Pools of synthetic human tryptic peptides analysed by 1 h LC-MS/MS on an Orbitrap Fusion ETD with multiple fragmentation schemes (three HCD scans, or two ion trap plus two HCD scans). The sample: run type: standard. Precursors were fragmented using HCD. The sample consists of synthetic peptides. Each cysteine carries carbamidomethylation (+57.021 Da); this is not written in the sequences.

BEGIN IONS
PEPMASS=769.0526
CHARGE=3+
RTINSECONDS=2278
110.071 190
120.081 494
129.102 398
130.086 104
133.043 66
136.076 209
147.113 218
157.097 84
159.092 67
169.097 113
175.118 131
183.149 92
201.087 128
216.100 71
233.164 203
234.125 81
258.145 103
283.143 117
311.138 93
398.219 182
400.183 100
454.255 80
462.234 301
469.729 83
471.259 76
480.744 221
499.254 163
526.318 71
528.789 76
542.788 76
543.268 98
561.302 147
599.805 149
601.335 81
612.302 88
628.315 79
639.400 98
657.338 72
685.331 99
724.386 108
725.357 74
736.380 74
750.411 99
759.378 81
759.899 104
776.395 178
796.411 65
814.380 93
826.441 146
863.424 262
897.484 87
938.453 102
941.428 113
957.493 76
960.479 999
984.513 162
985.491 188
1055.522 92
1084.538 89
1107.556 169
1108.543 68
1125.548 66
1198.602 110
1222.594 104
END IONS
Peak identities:
* 147.113 = y1
* 462.234 = y3
* 561.302 = y4
* 776.395 = y6
* 863.424 = y7
* 960.479 = y8
* 480.744 = y8^2
* 1107.556 = y9
* 398.219 = b3
* 526.318 = b4
* 639.400 = b5
* 985.491 = b8
* 542.788 = b9^2
* 1198.602 = b10
* 599.805 = b10^2
* 129.102 = y1-H2O
* 130.086 = y1-NH3
* 258.145 = y2-H2O
* 759.378 = y6-NH3
* 233.164 = a2
* 957.493 = a8
* 216.100 = internal SQ
* 400.183 = internal PSSQ
* 499.254 = internal PSSQV
* 685.331 = internal PSSQVW
* 110.071 = immonium H
* 120.081 = immonium F
* 133.043 = immonium C(cam)
* 159.092 = immonium W
Candidates, best first:
* LFHKLEGCVNFPSSQVWEK (near certain)
PTMs: only the fixed ones
Elemental formula: C106H157N27O29S
Theoretical neutral mass: 2304.1361 Da
Precursor mass error: -0.1 ppm
Explained intensity: 62%
Backbone bonds with an ion: 12 of 18
Residues whose order the peaks leave open: L1-H3, E6-C8, S14-Q15, W17-E18